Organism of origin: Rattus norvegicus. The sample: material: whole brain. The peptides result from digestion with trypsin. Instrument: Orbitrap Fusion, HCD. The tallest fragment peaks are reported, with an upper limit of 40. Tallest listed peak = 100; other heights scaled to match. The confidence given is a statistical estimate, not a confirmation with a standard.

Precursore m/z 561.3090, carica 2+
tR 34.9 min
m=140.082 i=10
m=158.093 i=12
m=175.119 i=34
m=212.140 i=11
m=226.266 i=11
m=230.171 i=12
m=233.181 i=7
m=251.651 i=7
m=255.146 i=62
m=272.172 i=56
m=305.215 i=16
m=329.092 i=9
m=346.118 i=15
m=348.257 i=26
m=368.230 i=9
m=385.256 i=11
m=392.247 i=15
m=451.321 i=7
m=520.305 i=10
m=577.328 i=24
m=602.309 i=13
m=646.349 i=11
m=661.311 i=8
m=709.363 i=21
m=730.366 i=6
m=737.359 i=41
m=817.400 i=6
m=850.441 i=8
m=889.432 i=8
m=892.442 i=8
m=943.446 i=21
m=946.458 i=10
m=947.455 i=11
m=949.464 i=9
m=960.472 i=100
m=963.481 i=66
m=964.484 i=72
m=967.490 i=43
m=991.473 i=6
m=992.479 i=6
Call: [TMTpro]-SQGC[Carbamidomethyl]LPR (99%)
Modified residues: a TMTpro tag on the N-terminus and carbamidomethylation on C4 | Chemical formula: C40[13C]7H81N13[15N]2O14S | Intensity explained: 42% | Cleavages seen: 6 of 6 | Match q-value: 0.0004 | Precursor neutral mass: 1120.603 Da | Stretches of unproven order: none
Ions assigned:
158.093	y1-NH3
175.119	y1
255.146	y2-NH3
272.172	y2
305.215	whole tag
346.118	QGC[Carbamidomethyl] internal
368.230	y3-NH3
385.256	y3
392.247	b1
520.305	b2
577.328	b3
602.309	y5
709.363	a4
730.366	y6
737.359	b4
850.441	b5